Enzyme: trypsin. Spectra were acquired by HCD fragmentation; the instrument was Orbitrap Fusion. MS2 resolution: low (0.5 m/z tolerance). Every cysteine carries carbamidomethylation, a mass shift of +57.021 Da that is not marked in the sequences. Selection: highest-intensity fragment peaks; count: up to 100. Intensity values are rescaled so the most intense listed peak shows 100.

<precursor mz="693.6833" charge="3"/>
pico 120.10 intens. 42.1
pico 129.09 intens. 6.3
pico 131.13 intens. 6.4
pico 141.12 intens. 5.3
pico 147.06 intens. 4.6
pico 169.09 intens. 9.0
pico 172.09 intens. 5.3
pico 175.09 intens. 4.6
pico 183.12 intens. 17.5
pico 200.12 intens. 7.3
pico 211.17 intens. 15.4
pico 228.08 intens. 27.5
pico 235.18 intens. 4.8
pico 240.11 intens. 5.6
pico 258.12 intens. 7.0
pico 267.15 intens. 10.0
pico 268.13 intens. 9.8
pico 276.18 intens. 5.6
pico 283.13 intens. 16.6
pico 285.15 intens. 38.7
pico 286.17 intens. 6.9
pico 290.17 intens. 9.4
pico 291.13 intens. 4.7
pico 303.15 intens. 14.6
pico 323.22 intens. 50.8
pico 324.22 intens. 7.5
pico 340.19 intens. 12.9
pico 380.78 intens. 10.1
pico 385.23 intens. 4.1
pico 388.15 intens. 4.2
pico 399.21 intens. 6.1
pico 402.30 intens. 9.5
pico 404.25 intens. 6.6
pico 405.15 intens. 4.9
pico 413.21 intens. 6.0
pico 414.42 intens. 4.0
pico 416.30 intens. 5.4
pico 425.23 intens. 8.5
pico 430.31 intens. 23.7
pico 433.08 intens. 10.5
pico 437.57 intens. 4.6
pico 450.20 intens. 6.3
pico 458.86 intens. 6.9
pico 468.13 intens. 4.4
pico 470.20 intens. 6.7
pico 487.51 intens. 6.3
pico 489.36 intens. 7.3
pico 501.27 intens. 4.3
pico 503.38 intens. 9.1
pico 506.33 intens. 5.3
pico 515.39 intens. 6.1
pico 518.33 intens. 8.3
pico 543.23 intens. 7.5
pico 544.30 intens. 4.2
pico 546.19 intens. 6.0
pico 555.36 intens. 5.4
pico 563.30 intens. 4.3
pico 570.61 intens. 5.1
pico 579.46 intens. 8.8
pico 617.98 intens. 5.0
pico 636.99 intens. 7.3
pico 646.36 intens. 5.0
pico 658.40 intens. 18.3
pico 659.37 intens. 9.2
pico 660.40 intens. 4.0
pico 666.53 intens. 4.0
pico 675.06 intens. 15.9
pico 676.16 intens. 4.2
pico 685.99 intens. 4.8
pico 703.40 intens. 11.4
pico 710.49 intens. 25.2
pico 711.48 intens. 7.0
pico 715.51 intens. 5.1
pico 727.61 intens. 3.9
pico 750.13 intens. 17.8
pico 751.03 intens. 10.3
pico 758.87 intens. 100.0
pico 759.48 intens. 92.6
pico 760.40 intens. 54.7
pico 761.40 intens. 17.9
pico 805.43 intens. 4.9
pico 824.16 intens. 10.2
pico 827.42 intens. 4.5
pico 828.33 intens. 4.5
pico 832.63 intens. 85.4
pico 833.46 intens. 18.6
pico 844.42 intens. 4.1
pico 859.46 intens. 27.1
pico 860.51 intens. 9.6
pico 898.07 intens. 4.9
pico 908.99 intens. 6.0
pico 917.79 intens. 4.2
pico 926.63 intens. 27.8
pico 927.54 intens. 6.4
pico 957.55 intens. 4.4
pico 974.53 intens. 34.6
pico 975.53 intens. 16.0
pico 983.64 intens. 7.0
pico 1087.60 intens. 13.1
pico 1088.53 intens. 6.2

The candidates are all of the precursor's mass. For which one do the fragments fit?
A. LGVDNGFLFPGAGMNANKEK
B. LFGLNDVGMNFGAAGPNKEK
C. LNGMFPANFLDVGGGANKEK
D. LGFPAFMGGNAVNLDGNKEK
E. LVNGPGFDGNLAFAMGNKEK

C, i.e. LNGMFPANFLDVGGGANKEK. Matched b and y ions per candidate: 7 for A, 8 for B, 28 for C, 12 for D and 5 for E.

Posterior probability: 99%
Fragment assignments: 147.06 is y1; 276.18 is y2; 404.25 is y3; 518.33 is y4; 646.36 is y6; 703.40 is y7; 760.40 is y8; 380.78 is y8^2; 859.46 is y9; 430.31 is y9^2; 974.53 is y10; 1087.60 is y11; 675.06 is y13^2; 710.49 is y14^2; 758.87 is y15^2; 832.63 is y16^2; 898.07 is y17^2; 926.63 is y18^2; 983.64 is y19^2; 228.08 is b2; 285.15 is b3; 416.30 is b4; 563.30 is b5; 129.09 is y1-18; 258.12 is y2-18; 501.27 is y4-17; 211.17 is b2-17; 267.15 is b3-18; 399.21 is b4-17; 546.19 is b5-17; 827.42 is b8-18; 200.12 is a2; 120.10 is Imm-F; 761.40 is y8 iso1; 860.51 is y9 iso1; 975.53 is y10 iso1